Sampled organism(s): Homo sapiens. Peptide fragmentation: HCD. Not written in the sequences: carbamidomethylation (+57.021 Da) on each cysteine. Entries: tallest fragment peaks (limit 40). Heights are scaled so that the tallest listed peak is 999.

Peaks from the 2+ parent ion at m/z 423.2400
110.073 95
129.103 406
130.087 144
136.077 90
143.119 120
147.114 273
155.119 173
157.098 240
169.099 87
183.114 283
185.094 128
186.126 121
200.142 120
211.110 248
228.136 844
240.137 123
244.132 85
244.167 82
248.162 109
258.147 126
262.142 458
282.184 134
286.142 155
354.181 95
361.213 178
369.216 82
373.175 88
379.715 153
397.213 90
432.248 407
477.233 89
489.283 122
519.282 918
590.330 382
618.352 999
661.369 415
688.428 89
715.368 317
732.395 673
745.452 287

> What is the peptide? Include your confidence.
LNVSAVDK
Match confidence: near certain

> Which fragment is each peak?
ion	m/z
y1	147.114
y2	262.142
y3	361.213
y4	432.248
y5	519.282
y6	618.352
y7	732.395
b2	228.136
y1-H2O	129.103
y1-NH3	130.087
y2-H2O	244.132
y7-NH3	715.368
b2-NH3	211.110
b4-NH3	397.213
a2	200.142
int. VSA-H2O	240.137
int. VSA	258.147
int. AVD	286.142
int. SAVD	373.175